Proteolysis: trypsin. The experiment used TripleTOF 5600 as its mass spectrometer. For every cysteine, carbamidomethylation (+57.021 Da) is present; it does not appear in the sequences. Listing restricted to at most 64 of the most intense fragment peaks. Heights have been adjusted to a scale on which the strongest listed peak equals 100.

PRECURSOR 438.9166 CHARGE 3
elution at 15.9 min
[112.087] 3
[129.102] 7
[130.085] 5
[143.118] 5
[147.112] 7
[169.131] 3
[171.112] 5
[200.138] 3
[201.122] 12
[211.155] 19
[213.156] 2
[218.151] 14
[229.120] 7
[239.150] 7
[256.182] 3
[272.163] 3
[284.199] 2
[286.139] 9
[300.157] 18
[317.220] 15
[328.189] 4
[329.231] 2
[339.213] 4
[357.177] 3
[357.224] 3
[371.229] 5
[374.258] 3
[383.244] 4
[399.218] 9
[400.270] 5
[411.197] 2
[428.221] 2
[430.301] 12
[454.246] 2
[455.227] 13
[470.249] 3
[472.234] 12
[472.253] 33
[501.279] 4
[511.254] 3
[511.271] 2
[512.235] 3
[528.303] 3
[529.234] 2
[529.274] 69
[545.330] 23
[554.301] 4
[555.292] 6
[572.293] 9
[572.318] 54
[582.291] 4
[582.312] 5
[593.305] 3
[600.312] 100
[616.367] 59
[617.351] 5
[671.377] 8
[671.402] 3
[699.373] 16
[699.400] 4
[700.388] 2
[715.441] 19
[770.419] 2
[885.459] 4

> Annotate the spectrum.
147.11: y1 +K; 218.15: y2 +A; 317.22: y3 +V; 430.30: y4 +I; 545.33: y5 +D; 616.37: y6 +A; 715.44: y7 +V; 256.18: b2 +RV; 357.22: b3 +T; 472.25: b4 +D; 529.27: b5 +G; 600.31: b6 +A; 699.37: b7 +V; 770.42: b8 +A; 885.46: b9 +D; 129.10: y1-H2O; 130.09: y1-NH3; 200.14: y2-H2O; 201.12: y2-NH3; 528.30: y5-NH3; 239.15: b2-NH3; 339.21: b3-H2O; 454.25: b4-H2O; 455.23: b4-NH3; 511.25: b5-H2O; 582.29: b6-H2O; 329.23: a3; 501.28: a5; 572.32: a6; 671.38: a7; 143.12: internal AV-CO; 171.11: internal AV; 213.16: internal IV; 229.12: internal DI; 284.20: internal IVA; 286.14: internal VAD; 300.16: internal ADI; 328.19: internal DIV; 357.18: internal AVAD; 399.22: internal VADI; 112.09: immonium R-NH3; 700.39: b7 M+1

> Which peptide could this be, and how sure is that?
1. RVTDGAVADIVAK: 99%

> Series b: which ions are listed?
b2, b3, b4, b5, b6, b7, b8 and b9.

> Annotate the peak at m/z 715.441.
The m/z 715.441 peak is y7, meaning the last 7 residues (VADIVAK), charge 1+.